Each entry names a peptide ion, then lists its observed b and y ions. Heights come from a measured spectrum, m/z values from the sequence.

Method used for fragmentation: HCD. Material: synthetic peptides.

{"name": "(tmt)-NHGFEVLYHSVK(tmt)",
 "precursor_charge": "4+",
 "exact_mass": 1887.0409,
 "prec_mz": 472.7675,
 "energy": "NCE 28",
 "masses": [376.28, 562.38, 457.24, 407.71, 269.65, 513.78, 241.14, 475.34, 350.22, 602.35, 344.21, 537.83, 699.44, 481.27, 704.40, 442.90, 471.91, 488.29, 538.29, 431.75, 675.88, 343.18, 595.31, 515.62],
 "heights": [999, 947, 775, 655, 603, 568, 534, 500, 310, 293, 276, 276, 276, 241, 224, 207, 207, 190, 190, 172, 172, 138, 121, 103],
 "label": ["y1", "y3", "b6++", "b5++", "b3++", "b7++", "b2++", "y2", "y4++", "y8++", "b1", "y7++", "y4", "b2", "y10++", "b9+++", "b10+++", "y6++", "b3", "y5++", "y9++", "b4++", "b8++", "y11+++"]}

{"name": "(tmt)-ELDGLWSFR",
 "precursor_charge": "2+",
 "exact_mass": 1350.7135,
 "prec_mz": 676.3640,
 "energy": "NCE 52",
 "masses": [587.32, 644.35, 359.21, 175.12, 765.40, 472.30, 757.43, 322.19, 409.22, 595.30, 708.38, 880.43, 993.52, 497.26],
 "heights": [999, 939, 769, 749, 280, 230, 180, 130, 90, 50, 20, 20, 20, 10],
 "label": ["b3", "b4", "b1", "y1", "y6", "b2", "b5", "y2", "y3", "y4", "y5", "y7", "y8", "y8++"]}

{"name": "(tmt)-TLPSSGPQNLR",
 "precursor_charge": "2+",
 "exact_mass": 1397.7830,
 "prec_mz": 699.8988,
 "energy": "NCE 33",
 "masses": [955.50, 444.30, 331.22, 1068.58, 772.44, 175.12, 628.39, 715.42, 997.55, 1111.59, 684.38, 858.44, 1224.68, 771.41, 627.36, 288.20, 478.25, 402.25, 534.79],
 "heights": [999, 549, 480, 260, 190, 140, 80, 80, 80, 80, 70, 70, 70, 50, 40, 30, 30, 20, 20],
 "label": ["y9", "b2", "b1", "y10", "b6", "y1", "b4", "b5", "b8", "b9", "y6", "y8", "b10", "y7", "y5", "y2", "y9++", "y3", "y10++"]}

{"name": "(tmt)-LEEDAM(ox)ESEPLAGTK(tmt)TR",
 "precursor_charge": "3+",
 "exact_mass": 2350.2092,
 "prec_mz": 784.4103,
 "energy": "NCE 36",
 "masses": [536.84, 716.37, 1072.67, 787.40, 644.87, 601.36, 343.25, 472.30, 791.49, 862.53, 175.12, 431.77, 709.40, 818.43, 934.44, 975.61, 1279.56, 396.25, 1063.48, 1201.71, 1288.74],
 "heights": [999, 382, 323, 294, 176, 147, 118, 118, 118, 118, 88, 59, 59, 59, 59, 59, 59, 29, 29, 29, 29],
 "label": ["y8++", "b4", "y8", "b5", "y10++", "y9++", "b1", "b2", "y5", "y6", "y1", "y6++", "y11++", "y13++", "b6", "y7", "b9", "y5++", "b7", "y9", "y10"]}

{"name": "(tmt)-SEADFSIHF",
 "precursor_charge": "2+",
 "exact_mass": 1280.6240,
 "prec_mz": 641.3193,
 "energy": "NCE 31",
 "masses": [866.41, 979.49, 303.15, 632.31, 779.38, 558.78, 650.33, 166.09, 416.23, 317.20, 446.24, 517.28, 836.39, 503.26],
 "heights": [999, 729, 609, 460, 200, 120, 60, 40, 40, 30, 30, 30, 30, 20],
 "label": ["b6", "b7", "y2", "b4", "b5", "b8++", "y5", "y1", "y3", "b1", "b2", "b3", "y7", "y4"]}

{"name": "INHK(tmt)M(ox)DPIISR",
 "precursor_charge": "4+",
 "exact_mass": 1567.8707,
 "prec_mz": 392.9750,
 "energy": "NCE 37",
 "masses": [375.24, 175.12, 262.15, 492.76, 361.73, 488.32, 585.37, 365.19, 435.25, 541.29, 228.13, 328.84, 293.19, 361.19, 984.51],
 "heights": [999, 519, 330, 250, 110, 80, 70, 60, 60, 60, 30, 30, 20, 10, 10],
 "label": ["y3", "y1", "y2", "b6++", "b4++", "y4", "y5", "b3", "b5++", "b7++", "b2", "b6+++", "y5++", "b7+++", "b6"]}

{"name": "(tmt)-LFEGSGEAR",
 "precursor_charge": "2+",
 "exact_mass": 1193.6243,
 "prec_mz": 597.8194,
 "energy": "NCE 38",
 "masses": [246.16, 175.12, 949.48, 343.25, 852.38, 576.27, 820.44, 619.37, 490.32, 763.42, 676.39, 1020.52, 705.32, 432.22, 519.25],
 "heights": [999, 519, 450, 410, 370, 360, 260, 220, 200, 130, 120, 120, 90, 40, 30],
 "label": ["y2", "y1", "b7", "b1", "y8", "y6", "b6", "b3", "b2", "b5", "b4", "b8", "y7", "y4", "y5"]}

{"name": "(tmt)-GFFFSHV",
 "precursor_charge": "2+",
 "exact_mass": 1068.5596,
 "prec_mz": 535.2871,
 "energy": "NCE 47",
 "masses": [434.26, 581.33, 287.19, 255.15, 728.40, 815.43, 342.18],
 "heights": [999, 699, 430, 250, 150, 30, 20],
 "label": ["b2", "b3", "b1", "y2", "b4", "b5", "y3"]}

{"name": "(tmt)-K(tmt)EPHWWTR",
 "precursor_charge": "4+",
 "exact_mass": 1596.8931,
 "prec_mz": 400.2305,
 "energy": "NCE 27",
 "masses": [358.74, 475.79, 462.25, 441.72, 407.27, 648.33, 393.20, 175.12, 276.17, 317.53, 294.22, 324.67, 379.56, 568.83, 785.38],
 "heights": [999, 569, 300, 290, 280, 280, 160, 90, 80, 80, 60, 60, 30, 20, 20],
 "label": ["b2++", "b4++", "y3", "y6++", "b3++", "y4", "y5++", "y1", "y2", "b4+++", "b1++", "y4++", "b5+++", "b5++", "y5"]}

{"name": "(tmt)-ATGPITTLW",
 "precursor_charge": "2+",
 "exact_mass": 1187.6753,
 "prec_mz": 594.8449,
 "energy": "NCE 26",
 "masses": [871.51, 669.41, 984.59, 770.46, 205.10, 318.18, 459.28, 520.28, 556.33, 402.26],
 "heights": [999, 705, 646, 382, 353, 235, 162, 29, 29, 15],
 "label": ["b7", "b5", "b8", "b6", "y1", "y2", "b3", "y4", "b4", "b2"]}

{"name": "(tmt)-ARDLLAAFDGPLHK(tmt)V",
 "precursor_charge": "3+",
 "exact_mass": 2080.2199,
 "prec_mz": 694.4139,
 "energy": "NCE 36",
 "masses": [601.84, 440.28, 475.34, 612.40, 306.71, 630.35, 1202.67, 879.56, 470.79, 411.77, 435.27, 1259.69, 725.49, 678.88, 544.33, 286.67, 735.42, 822.54, 940.58, 497.80, 572.34, 803.95, 994.59, 571.33, 869.54, 399.76, 343.21, 606.85, 798.50, 1087.65, 1469.83, 457.31, 642.37, 812.97, 1141.66, 301.21, 363.25, 1212.69, 755.45, 118.09],
 "heights": [999, 919, 849, 799, 599, 589, 589, 390, 370, 240, 230, 220, 210, 200, 180, 170, 170, 150, 150, 130, 130, 130, 120, 110, 100, 80, 70, 60, 60, 60, 60, 50, 50, 50, 50, 40, 40, 40, 30, 20],
 "label": ["b9++", "y6++", "y2", "y3", "y3++", "b10++", "b9", "y6", "b7++", "y5++", "b6++", "b10", "y4", "b11++", "b8++", "b3++", "b12++", "y5", "b7", "y7++", "b3", "b13++", "y7", "y8++", "b6", "b5++", "b4++", "y9++", "b5", "b8", "b12", "b2", "y10++", "y13++", "y8", "b1", "y4++", "y9", "y12++", "y1"]}

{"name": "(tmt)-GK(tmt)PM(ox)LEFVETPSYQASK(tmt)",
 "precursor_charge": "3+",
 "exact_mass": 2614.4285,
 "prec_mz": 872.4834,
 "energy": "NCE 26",
 "masses": [803.95, 1009.55, 753.43, 505.28, 688.90, 534.34, 639.37, 463.31, 662.40, 565.84, 555.80, 1110.60, 825.47, 1239.64, 912.50, 376.28, 895.99, 1041.55, 322.73, 501.31, 644.45, 852.48, 977.52, 1077.07, 1338.71, 1606.89, 413.24, 444.77, 1485.78, 669.86, 1505.84],
 "heights": [999, 619, 519, 470, 350, 240, 240, 180, 180, 170, 160, 130, 90, 90, 80, 70, 60, 60, 40, 40, 40, 40, 40, 30, 30, 30, 20, 20, 20, 10, 10],
 "label": ["b10++", "y7", "b9++", "y7++", "b8++", "y3", "b7++", "y2", "y4", "b6++", "y8++", "y8", "y5", "y9", "y6", "y1", "b12++", "b14++", "b2++", "b5++", "b2", "b11++", "b13++", "b15++", "y10", "b10", "y5++", "b4++", "y11", "y10++", "b9"]}

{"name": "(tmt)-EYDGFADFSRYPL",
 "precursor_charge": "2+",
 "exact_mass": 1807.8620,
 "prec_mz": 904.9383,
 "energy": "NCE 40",
 "masses": [229.15, 359.21, 637.30, 782.42, 1027.46, 694.32, 1172.57, 841.39, 522.28, 392.22, 912.43, 709.33, 548.32, 635.35, 1174.53, 897.45, 968.48, 1261.56, 1450.66, 1287.60, 1115.55],
 "heights": [999, 829, 729, 569, 529, 400, 330, 290, 240, 150, 130, 90, 80, 70, 60, 40, 40, 40, 40, 30, 10],
 "label": ["y2", "b1", "b3", "y6", "b7", "b4", "y10", "b5", "b2", "y3", "b6", "b10++", "y4", "y5", "b8", "y7", "y8", "b9", "y12", "y11", "y9"]}